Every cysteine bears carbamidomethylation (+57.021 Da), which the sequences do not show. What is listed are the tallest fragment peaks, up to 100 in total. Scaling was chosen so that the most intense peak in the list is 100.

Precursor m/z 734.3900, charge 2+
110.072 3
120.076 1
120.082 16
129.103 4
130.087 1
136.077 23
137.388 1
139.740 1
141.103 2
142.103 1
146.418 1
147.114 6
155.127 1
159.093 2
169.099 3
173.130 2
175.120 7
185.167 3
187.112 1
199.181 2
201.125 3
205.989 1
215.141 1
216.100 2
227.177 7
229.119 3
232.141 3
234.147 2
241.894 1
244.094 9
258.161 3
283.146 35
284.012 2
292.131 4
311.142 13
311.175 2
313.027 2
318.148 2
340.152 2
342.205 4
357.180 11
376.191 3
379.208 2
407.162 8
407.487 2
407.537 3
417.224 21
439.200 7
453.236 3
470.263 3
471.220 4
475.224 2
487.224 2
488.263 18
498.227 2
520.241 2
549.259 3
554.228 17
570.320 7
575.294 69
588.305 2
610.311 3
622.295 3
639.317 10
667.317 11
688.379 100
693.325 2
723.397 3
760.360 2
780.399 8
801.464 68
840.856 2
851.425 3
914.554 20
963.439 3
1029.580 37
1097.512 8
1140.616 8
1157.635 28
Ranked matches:
1. FYQDLILSAGQGR 0.99
Mods: none; Calculated monoisotopic mass: 1466.7518 Da; Precursor mass error: +9.3 ppm; Backbone bonds with an ion: 10 of 12; Protein: THO complex subunit 6 (THOC6, Q86W42); Observed mass: 1466.765 Da
Matched peaks:
  120.08 immonium F
  136.08 immonium Y
  173.13 internal LS-CO
  175.12 y1
  199.18 internal LI-CO
  201.13 internal LS
  216.10 internal SAG
  227.18 internal LI
  229.12 internal DL
  232.14 y2
  244.09 internal QD
  283.15 a2
  292.13 internal YQ
  311.14 b2
  342.21 internal DLI
  357.18 internal QDL
  407.16 internal YQD
  417.22 y4
  439.20 b3
  470.26 internal QDLI
  488.26 y5
  520.24 internal YQDL
  554.23 b4
  570.32 y11-H2O 2+
  575.29 y6
  639.32 a5
  667.32 b5
  688.38 y7
  780.40 b6
  801.46 y8
  914.55 y9
  1029.58 y10
  1140.62 y11-NH3
  1157.64 y11

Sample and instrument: Sample organism: Homo sapiens. MS2 fragmentation method: HCD.